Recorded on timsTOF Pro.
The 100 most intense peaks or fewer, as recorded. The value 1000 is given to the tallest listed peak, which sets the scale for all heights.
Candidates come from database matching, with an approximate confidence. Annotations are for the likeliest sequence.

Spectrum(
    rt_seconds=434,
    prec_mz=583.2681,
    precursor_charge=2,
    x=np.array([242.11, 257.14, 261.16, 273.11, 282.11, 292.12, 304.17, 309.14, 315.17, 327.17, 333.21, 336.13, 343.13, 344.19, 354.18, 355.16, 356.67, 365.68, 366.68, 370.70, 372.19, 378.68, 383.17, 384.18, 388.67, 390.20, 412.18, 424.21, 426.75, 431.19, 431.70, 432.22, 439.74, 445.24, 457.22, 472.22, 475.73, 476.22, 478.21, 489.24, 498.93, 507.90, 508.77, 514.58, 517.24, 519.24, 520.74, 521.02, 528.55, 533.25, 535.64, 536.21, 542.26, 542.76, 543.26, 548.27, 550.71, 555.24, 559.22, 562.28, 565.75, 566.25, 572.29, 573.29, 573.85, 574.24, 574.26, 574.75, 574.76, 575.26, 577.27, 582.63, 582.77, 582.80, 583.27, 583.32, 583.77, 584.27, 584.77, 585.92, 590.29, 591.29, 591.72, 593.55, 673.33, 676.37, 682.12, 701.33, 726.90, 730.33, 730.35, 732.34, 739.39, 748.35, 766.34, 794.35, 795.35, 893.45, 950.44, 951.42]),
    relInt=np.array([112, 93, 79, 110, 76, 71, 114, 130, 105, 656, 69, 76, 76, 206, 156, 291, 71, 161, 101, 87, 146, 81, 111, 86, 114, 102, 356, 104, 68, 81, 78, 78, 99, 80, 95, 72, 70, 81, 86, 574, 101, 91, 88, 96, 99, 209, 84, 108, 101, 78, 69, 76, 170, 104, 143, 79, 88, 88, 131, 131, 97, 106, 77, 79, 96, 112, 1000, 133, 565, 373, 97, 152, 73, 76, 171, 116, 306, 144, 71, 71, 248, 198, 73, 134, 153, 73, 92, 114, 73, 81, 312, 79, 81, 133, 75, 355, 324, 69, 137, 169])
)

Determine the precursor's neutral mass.
The m/z less the proton mass (1.00728), all multiplied by 2, is 1164.522 Da.

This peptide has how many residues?
Length: 12 residues.

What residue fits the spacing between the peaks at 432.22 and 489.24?
The residue matching the gap of 57.02 is glycine (G), residue mass 57.02.

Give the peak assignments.
mz,ion
432.22,y4
489.24,y5 +G
590.29,y6 +T
794.35,y8 +GM(+15.99)
950.44,y10 +GV
519.24,y11 2+ +S
372.19,b4
472.22,y5-NH3
572.29,y6-H2O
673.33,y7-CH4SO
730.35,y8-CH4SO
388.67,y8-H2O 2+
354.18,b4-H2O
355.16,b4-NH3
412.18,b5-NH3
559.22,b6-NH3
344.19,a4
574.26,parent-H2O 2+
574.75,parent-NH3 2+
574.76,parent-H2O 2+ isotope
575.26,parent-H2O 2+ 2nd isotope
591.29,y6 isotope
795.35,y8 isotope

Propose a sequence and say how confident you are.
QSGVGM(+15.99)TGEAGR
Chance of being right: 0.99
Not ruled out: none found

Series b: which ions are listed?
b4.